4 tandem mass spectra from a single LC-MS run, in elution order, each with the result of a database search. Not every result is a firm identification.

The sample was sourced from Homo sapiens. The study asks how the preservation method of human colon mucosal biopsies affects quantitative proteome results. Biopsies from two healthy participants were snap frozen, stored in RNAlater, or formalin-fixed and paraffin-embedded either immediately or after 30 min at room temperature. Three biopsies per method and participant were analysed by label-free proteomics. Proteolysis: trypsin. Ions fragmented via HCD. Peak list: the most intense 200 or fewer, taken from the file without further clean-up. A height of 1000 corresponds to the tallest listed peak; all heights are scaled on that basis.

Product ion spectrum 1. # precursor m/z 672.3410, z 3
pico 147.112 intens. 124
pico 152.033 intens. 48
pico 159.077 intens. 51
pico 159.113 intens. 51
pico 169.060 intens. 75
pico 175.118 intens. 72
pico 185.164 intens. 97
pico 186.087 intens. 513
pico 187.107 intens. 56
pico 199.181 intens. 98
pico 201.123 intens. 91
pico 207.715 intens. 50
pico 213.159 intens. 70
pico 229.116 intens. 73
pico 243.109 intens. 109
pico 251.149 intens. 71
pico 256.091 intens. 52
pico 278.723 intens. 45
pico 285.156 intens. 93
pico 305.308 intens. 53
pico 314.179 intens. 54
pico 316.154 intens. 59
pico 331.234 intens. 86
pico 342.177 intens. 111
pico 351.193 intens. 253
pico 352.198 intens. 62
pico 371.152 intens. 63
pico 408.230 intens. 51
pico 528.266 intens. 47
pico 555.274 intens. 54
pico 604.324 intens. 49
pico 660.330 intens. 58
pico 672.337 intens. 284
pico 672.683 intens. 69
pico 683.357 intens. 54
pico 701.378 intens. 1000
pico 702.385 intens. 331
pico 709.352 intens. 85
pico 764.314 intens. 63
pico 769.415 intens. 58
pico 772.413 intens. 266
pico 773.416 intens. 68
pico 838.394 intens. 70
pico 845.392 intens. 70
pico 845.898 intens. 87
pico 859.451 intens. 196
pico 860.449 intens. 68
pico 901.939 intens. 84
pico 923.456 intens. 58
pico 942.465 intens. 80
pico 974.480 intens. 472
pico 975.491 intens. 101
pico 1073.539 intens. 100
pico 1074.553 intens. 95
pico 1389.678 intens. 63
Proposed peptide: GQVGGQVSVEVDSAPGTDLAK picked at isotope +1 (confidence 0.90)
Protein match: Keratin, type I cytoskeletal 19 (KRT19, P08727); Protein positions: 227-247
Fragment matches: 147.112 (y(1)); 331.234 (y(3)); 604.324 (y(6)); 701.378 (y(7)); 351.193 (y(7)^2+); 772.413 (y(8)); 859.451 (y(9)); 974.480 (y(10)); 1073.539 (y(11)); 186.087 (b(2)); 285.156 (b(3)); 342.177 (b(4)); 201.123 (y(2)-NH3); 683.357 (y(7)-H2O); 528.266 (y(11)-H2O^2+); 169.060 (b(2)-NH3); 923.456 (b(10)-H2O); 314.179 (a(4)); 159.077 (SA internal); 159.113 (VS-CO internal); 187.107 (VS internal); 229.116 (VE internal); 243.109 (GGQ internal); 371.152 (DSAP internal); 555.274 (PGTDLA internal); 702.385 (y(7) isotope); 773.416 (y(8) isotope); 860.449 (y(9) isotope); 975.491 (y(10) isotope)

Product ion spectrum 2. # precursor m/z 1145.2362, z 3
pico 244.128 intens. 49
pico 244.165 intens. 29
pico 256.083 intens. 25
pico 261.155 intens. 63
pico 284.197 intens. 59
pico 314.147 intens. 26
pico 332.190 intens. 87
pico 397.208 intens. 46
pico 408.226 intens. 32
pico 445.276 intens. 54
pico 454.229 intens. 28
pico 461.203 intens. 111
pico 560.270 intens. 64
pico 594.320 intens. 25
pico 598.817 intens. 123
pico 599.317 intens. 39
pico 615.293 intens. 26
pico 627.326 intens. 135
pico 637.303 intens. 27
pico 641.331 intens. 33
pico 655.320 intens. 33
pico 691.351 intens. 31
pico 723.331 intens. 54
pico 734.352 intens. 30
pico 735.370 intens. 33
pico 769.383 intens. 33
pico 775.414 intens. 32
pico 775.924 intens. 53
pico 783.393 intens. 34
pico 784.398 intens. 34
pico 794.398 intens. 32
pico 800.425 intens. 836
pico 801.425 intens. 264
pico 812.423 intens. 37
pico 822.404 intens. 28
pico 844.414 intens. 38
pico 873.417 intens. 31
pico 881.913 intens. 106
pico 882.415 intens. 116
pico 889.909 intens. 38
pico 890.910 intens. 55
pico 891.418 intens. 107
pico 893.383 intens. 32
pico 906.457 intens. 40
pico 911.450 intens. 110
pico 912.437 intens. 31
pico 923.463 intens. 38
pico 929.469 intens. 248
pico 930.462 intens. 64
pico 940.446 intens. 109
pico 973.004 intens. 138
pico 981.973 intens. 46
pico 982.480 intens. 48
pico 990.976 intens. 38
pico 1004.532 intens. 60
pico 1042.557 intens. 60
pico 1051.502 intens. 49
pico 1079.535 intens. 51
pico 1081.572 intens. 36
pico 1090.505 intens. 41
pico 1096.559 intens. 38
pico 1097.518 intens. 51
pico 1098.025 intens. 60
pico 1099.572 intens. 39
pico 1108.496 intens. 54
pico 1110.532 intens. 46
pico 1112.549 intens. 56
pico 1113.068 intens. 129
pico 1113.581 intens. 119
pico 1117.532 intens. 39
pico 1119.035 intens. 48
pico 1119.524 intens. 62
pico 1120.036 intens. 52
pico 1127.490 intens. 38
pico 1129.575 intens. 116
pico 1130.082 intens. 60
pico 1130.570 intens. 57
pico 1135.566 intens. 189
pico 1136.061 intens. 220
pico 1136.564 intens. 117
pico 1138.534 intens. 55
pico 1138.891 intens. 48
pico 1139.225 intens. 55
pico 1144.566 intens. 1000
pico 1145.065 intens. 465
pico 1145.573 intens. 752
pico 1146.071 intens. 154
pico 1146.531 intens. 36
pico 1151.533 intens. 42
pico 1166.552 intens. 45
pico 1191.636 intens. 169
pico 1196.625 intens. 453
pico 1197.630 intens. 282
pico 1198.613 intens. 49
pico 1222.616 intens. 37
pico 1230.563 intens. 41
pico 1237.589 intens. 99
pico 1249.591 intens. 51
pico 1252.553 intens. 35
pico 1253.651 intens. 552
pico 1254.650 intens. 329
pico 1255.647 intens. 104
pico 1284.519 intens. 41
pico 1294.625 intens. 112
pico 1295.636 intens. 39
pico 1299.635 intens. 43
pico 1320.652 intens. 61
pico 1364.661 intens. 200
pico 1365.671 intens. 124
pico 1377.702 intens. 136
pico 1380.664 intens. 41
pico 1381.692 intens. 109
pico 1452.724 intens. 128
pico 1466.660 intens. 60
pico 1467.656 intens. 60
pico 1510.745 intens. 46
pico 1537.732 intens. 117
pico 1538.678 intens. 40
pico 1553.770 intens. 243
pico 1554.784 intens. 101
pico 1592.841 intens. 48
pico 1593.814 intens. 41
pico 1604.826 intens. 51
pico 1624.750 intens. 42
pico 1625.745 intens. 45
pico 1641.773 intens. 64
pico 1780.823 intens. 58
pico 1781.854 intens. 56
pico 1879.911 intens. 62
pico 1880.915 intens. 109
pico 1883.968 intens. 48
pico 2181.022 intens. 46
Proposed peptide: SPFEVYVDKSQGDASK[Carbamyl]VTAQGPGLEPSGNIANK (confidence 0.70); alternatively SPFEVYVDK[Carbamyl]SQGDASKVTAQGPGLEPSGNIANK (confidence 0.30)
Protein match: Filamin-A (FLNA, P21333); Protein positions: 368-400
Fragment matches (best match): 261.155 (y(2)); 332.190 (y(3)); 445.276 (y(4)); 800.425 (y(8)); 929.469 (y(9)); 1042.557 (y(10)); 1099.572 (y(11)); 1196.625 (y(12)); 598.817 (y(12)^2+); 1253.651 (y(13)); 627.326 (y(13)^2+); 1381.692 (y(14)); 691.351 (y(14)^2+); 1452.724 (y(15)); 1553.770 (y(16)); 461.203 (b(4)); 560.270 (b(5)); 723.331 (b(6)); 822.404 (b(7)); 1781.854 (b(16)); 891.418 (b(16)^2+); 1880.915 (b(17)); 2181.022 (b(20)); 244.128 (y(2)-NH3); 783.393 (y(8)-NH3); 911.450 (y(9)-H2O); 912.437 (y(9)-NH3); 1081.572 (y(11)-H2O); 1364.661 (y(14)-NH3); 314.147 (b(3)-H2O); 1110.532 (b(21)-H2O^2+); 397.208 (PGLE internal); 735.370 (PFEVYV internal); 599.317 (y(12)^2+ isotope); 784.398 (y(8)-NH3 isotope); 801.425 (y(8) isotope); 1197.630 (y(12) isotope); 1254.650 (y(13) isotope); 1255.647 (y(13) 2nd isotope); 1365.671 (y(14)-NH3 isotope); 1554.784 (y(16) isotope)

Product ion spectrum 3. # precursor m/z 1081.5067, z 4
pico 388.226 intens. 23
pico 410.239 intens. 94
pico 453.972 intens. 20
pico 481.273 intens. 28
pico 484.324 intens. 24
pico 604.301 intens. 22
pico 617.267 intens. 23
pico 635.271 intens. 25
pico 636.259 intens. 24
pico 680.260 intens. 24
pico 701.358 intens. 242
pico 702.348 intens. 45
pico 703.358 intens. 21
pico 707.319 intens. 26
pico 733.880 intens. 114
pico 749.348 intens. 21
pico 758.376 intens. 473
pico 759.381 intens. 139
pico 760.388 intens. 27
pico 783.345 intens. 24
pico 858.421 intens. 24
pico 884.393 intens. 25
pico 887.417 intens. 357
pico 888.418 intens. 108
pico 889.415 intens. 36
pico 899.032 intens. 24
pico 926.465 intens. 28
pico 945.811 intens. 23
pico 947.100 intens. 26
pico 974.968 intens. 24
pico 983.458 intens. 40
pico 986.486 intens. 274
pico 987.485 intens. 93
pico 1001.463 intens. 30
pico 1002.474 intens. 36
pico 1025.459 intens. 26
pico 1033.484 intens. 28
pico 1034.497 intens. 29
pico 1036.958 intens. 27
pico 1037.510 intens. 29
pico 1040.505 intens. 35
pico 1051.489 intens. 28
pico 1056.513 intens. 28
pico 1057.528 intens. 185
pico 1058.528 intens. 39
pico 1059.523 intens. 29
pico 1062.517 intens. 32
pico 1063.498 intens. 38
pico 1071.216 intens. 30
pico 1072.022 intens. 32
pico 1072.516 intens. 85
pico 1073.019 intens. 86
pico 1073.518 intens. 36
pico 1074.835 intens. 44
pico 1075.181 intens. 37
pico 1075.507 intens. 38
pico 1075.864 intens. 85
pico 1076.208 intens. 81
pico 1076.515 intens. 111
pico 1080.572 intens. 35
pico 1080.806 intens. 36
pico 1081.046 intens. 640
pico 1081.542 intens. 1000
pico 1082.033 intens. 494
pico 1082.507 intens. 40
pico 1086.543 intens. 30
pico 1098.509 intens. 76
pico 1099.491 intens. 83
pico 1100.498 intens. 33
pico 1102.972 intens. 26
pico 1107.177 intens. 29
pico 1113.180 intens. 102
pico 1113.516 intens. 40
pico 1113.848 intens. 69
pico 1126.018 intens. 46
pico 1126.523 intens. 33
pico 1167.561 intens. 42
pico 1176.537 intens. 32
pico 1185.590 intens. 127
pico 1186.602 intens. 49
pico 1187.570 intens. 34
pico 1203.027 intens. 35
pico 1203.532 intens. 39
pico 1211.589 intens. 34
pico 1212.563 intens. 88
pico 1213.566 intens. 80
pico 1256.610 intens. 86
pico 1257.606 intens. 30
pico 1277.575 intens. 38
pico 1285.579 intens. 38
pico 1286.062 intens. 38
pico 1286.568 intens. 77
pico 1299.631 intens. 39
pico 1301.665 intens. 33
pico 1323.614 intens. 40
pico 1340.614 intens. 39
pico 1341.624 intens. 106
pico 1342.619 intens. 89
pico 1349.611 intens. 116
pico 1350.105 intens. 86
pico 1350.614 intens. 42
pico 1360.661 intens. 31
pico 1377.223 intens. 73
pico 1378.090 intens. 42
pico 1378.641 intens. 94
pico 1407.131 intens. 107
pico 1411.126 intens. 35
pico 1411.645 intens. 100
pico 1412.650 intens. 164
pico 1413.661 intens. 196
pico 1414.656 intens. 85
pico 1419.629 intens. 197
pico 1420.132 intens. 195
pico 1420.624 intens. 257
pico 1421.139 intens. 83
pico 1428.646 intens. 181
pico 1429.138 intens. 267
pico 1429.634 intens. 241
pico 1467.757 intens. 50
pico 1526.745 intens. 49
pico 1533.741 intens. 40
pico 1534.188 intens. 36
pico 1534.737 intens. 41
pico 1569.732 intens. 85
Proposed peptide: EMQEN[Deamidated]DASMRDVVFNYLHATAFQGTPLAQAVEGPSENVR (confidence 0.30); alternatively EMQENDASMRDVVFN[Deamidated]YLHATAFQGTPLAQAVEGPSENVR (confidence 0.25); alternatively EMQ[Deamidated]ENDASMRDVVFNYLHATAFQGTPLAQAVEGPSENVR (confidence 0.20); alternatively EMQENDASMRDVVFNYLHATAFQ[Deamidated]GTPLAQAVEGPSENVR (confidence 0.10); alternatively another sequence or form (confidence 0.15)
Protein match: Cytochrome b-c1 complex subunit 1, mitochondrial (UQCRC1, P31930); Protein positions: 171-209
Fragment matches (best match): 388.226 (y(3)); 604.301 (y(5)); 701.358 (y(6)); 758.376 (y(7)); 887.417 (y(8)); 986.486 (y(9)); 1057.528 (y(10)); 1185.590 (y(11)); 1256.610 (y(12)); 733.880 (y(14)^2+); 1072.022 (y(21)^2+); 1286.062 (b(22)^2+); 1534.188 (b(27)^2+); 1569.732 (b(28)^2+); 1113.180 (b(30)^3+); 1040.505 (y(10)-NH3); 1167.561 (y(11)-H2O); 1277.575 (b(22)-NH3^2+); 410.239 (PLAQ internal); 481.273 (PLAQA internal); 759.381 (y(7) isotope); 760.388 (y(7) 2nd isotope); 888.418 (y(8) isotope); 889.415 (y(8) 2nd isotope); 987.485 (y(9) isotope); 1058.528 (y(10) isotope); 1059.523 (y(10) 2nd isotope); 1113.516 (b(30)^3+ isotope); 1113.848 (b(30)^3+ 2nd isotope); 1186.602 (y(11) isotope); 1257.606 (y(12) isotope); 1286.568 (b(22)^2+ isotope)

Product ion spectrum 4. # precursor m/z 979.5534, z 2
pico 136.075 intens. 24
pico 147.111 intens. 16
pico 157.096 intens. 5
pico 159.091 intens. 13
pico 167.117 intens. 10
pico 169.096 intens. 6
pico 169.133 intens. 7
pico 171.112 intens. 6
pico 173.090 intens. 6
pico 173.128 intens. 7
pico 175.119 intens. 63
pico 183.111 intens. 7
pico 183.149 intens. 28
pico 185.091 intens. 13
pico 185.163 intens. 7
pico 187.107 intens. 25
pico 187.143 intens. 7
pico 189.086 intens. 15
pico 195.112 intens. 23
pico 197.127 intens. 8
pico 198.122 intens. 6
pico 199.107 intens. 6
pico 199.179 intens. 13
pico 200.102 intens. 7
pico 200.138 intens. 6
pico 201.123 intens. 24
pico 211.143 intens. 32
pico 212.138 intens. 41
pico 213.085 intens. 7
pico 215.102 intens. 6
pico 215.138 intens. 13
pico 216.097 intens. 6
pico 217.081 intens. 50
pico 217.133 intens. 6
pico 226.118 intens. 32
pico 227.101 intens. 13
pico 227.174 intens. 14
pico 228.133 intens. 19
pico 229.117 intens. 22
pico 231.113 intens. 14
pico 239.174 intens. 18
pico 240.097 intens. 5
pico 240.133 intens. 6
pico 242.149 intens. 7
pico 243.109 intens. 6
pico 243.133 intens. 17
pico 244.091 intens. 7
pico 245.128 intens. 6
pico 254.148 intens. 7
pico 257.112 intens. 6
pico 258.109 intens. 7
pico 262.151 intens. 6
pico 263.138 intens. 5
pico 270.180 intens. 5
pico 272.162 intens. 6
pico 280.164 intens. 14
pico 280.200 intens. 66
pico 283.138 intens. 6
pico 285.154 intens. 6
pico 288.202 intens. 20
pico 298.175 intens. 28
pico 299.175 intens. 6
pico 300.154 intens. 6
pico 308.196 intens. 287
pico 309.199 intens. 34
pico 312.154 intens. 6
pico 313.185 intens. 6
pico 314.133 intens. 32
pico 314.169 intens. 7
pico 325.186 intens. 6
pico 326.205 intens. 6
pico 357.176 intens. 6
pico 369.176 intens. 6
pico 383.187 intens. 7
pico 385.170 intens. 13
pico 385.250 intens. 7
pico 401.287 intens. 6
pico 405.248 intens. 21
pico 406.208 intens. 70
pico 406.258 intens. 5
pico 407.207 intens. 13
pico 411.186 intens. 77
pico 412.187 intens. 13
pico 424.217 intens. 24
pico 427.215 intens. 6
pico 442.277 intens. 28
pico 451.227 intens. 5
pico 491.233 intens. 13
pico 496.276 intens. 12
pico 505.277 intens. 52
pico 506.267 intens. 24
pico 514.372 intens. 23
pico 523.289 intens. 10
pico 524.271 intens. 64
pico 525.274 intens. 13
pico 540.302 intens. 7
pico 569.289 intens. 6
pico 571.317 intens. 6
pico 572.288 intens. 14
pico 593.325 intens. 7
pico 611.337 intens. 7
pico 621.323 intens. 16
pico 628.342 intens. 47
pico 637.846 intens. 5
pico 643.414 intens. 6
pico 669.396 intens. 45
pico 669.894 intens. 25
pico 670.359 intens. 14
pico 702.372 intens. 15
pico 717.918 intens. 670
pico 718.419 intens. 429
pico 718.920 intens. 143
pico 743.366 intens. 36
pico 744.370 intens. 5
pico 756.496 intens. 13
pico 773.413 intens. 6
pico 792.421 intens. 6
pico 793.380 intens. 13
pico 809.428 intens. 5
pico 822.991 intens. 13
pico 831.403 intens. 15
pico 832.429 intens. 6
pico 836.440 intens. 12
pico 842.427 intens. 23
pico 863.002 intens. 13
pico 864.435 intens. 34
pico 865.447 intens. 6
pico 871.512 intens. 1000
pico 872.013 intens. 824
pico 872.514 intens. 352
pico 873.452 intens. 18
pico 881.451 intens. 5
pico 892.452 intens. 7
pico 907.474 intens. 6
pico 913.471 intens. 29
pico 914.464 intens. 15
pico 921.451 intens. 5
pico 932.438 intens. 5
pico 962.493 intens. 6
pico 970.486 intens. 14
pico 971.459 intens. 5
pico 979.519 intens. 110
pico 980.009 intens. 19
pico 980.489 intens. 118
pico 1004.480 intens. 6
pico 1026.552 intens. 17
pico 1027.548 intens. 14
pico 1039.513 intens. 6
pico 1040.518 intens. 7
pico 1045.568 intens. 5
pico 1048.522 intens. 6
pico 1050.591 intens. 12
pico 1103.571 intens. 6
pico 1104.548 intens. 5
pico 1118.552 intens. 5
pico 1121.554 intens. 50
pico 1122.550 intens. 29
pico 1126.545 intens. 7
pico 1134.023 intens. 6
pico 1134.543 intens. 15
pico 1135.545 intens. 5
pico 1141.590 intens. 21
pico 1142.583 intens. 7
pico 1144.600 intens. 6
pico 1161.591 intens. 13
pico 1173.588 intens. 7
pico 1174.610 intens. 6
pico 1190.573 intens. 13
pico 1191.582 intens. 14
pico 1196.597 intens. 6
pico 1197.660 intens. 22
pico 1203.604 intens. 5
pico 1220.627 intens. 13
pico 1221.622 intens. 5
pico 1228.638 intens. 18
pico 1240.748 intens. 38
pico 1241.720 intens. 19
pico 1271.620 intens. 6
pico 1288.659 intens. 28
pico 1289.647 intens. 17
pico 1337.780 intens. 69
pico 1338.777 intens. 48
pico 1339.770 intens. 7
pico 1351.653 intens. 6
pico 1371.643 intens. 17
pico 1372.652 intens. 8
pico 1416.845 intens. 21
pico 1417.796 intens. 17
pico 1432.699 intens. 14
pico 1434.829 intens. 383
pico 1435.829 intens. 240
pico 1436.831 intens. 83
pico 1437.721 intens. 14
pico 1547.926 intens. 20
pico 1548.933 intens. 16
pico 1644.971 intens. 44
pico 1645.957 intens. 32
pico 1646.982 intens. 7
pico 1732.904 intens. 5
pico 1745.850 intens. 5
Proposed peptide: SEPPLPPGGQELLELLLR (confidence 0.99)
Protein match: G-protein-signaling modulator 3 (GPSM3, Q9Y4H4); Protein positions: 124-141
Fragment matches: 175.119 (y(1)); 288.202 (y(2)); 401.287 (y(3)); 514.372 (y(4)); 643.414 (y(5)); 756.496 (y(6)); 1337.780 (y(12)); 669.396 (y(12)^2+); 1434.829 (y(13)); 717.918 (y(13)^2+); 1547.926 (y(14)); 1644.971 (y(15)); 822.991 (y(15)^2+); 871.512 (y(16)^2+); 217.081 (b(2)); 314.133 (b(3)); 411.186 (b(4)); 524.271 (b(5)); 621.323 (b(6)); 832.429 (b(9)); 1417.796 (y(13)-NH3); 863.002 (y(16)-NH3^2+); 506.267 (b(5)-H2O); 189.086 (a(2)); 496.276 (a(5)); 593.325 (a(6)); 167.117 (PP-CO internal); 183.149 (PL-CO internal); 195.112 (PP internal); 199.107 (EP-CO internal); 199.179 (LL-CO internal); 211.143 (PL internal); 215.138 (EL-CO internal); 227.101 (EP internal); 227.174 (LL internal); 240.097 (QE-H2O internal); 243.109 (GGQ internal); 243.133 (EL internal); 258.109 (QE internal); 308.196 (PPL internal); 405.248 (PPLP internal); 309.199 (PPL internal isotope); 412.187 (b(4) isotope); 525.274 (b(5) isotope); 669.894 (y(12)^2+ isotope); 718.419 (y(13)^2+ isotope); 718.920 (y(13)^2+ 2nd isotope); 872.013 (y(16)^2+ isotope); 872.514 (y(16)^2+ 2nd isotope); 1338.777 (y(12) isotope); 1339.770 (y(12) 2nd isotope); 1435.829 (y(13) isotope); 1436.831 (y(13) 2nd isotope); 1548.933 (y(14) isotope)